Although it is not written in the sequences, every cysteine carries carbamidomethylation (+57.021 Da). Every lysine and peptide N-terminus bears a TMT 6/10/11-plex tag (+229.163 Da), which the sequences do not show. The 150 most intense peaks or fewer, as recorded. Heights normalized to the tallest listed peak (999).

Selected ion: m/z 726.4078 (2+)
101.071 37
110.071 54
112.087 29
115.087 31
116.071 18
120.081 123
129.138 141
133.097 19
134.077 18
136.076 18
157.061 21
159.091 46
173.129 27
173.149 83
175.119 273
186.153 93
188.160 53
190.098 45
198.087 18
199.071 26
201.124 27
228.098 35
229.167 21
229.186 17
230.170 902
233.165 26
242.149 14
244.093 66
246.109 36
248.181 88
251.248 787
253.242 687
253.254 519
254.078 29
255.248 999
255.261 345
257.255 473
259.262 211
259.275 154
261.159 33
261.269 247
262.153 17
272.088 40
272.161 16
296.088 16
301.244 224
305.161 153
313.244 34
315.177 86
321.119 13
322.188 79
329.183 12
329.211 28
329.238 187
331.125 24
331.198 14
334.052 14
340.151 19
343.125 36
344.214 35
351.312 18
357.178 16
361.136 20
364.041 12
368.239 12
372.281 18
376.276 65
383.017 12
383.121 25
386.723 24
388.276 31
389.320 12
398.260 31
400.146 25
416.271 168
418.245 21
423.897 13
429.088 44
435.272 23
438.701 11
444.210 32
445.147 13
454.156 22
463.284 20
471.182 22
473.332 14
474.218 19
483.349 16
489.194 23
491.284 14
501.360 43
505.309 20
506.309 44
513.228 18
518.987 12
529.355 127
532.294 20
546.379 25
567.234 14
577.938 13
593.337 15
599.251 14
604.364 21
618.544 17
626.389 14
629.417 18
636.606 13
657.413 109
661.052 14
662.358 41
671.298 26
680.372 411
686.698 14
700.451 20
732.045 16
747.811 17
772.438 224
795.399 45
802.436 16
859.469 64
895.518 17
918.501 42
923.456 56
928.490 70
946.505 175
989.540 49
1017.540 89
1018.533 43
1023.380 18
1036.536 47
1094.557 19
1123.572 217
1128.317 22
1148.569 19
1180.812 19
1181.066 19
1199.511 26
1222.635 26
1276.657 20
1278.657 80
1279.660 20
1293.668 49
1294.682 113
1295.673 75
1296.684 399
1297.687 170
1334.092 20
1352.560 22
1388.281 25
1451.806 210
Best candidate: VSLQDSSAIFR
Estimated confidence: 99%
Chemical formula: C61[13C]4H107N16[15N]O20
Calculated monoisotopic mass: 1450.7983 Da
Mass error: +1.9 ppm
Matched intensity: 38%
Protein's organism: Cyprinodon variegatus
Measured neutral mass: 1450.801 Da
Residues whose order the peaks leave open: none
Ions assigned:
230.170	intact tag
680.372	y6
175.119	y1
301.244	a1
772.438	b5
1123.572	y10
1451.806	prec
329.238	b1
946.505	b7
416.271	b2
305.161	y2-17
129.138	reporter
529.355	b3
120.081	immonium F
657.413	b4
1017.540	b8
322.188	y2
928.490	b7-18
859.469	b6
923.456	y8
989.540	a8
1036.536	y9
795.399	y7
506.309	y4
501.360	a3
662.358	y6-18
101.071	immonium Q
246.109	internal-SSA
228.098	internal-SSA-18
444.210	internal-SLQD
388.276	a2
398.260	b2-18
112.087	immonium R-17
331.125	internal-QDS
435.272	y3
418.245	y3-17
361.136	internal-DSSA
629.417	a4
357.178	internal-LQD
272.161	internal-SAI
593.337	y5
329.183	internal-SLQ

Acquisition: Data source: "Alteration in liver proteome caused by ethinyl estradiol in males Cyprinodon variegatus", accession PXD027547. Source species: Cyprinodon variegatus. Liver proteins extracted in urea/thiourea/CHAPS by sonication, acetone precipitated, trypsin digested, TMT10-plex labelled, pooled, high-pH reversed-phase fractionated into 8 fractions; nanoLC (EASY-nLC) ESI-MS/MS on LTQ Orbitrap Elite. Experimental condition: run type: fraction series; material: liver; sex: male; TMT mix: 5 ethinyl estradiol 100 ng/L pools and 5 solvent control (DMSO) pools; time: 7 days exposure. Protease: trypsin. Recorded on LTQ Orbitrap Elite.